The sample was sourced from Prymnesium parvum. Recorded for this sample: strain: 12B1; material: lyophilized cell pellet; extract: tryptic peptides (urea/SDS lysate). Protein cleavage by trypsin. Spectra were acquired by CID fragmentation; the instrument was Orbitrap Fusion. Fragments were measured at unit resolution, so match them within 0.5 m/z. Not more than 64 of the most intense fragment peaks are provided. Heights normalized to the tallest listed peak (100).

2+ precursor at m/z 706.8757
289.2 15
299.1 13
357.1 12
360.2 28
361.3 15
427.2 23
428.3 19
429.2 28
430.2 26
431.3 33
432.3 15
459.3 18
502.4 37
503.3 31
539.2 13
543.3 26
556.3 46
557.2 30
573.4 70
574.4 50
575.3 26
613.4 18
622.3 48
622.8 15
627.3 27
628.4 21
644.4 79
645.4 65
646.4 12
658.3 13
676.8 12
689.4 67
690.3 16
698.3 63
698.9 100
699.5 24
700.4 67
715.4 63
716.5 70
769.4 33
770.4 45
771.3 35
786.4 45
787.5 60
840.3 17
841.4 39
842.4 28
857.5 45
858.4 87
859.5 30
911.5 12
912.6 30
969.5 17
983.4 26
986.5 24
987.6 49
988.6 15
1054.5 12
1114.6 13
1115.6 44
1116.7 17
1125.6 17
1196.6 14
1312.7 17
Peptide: VAQQEAAAAAAAAAAK - secure, 99%
Monoisotopic mass: 1411.7419 Da
Precursor error: -3.6 ppm
Intensity explained: 37%
Cleavages seen: 12 of 15
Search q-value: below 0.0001
Species: Prymnesium parvum
Assignments:
289.2 15 y3
299.1 13 b3
357.1 12 ?
360.2 28 y4
361.3 15 ?
427.2 23 b4
428.3 19 ?
429.2 28 y11++
430.2 26 ?
431.3 33 y5
432.3 15 ?
459.3 18 ?
502.4 37 y6
503.3 31 ?
539.2 13 b5-NH3
543.3 26 ?
556.3 46 b5
557.2 30 ?
573.4 70 y7
574.4 50 ?
575.3 26 ?
613.4 18 ?
622.3 48 y14++
622.8 15 ?
627.3 27 b6
628.4 21 ?
644.4 79 y8
645.4 65 ?
646.4 12 ?
658.3 13 ?
676.8 12 ?
689.4 67 ?
690.3 16 ?
698.3 63 b7
698.9 100 ?
699.5 24 ?
700.4 67 ?
715.4 63 y9
716.5 70 ?
769.4 33 b8
770.4 45 ?
771.3 35 ?
786.4 45 y10
787.5 60 ?
840.3 17 ?
841.4 39 ?
842.4 28 ?
857.5 45 y11
858.4 87 ?
859.5 30 ?
911.5 12 b10
912.6 30 ?
969.5 17 y12-NH3
983.4 26 ?
986.5 24 y12
987.6 49 ?
988.6 15 ?
1054.5 12 ?
1114.6 13 y13
1115.6 44 ?
1116.7 17 ?
1125.6 17 ?
1196.6 14 ?
1312.7 17 ?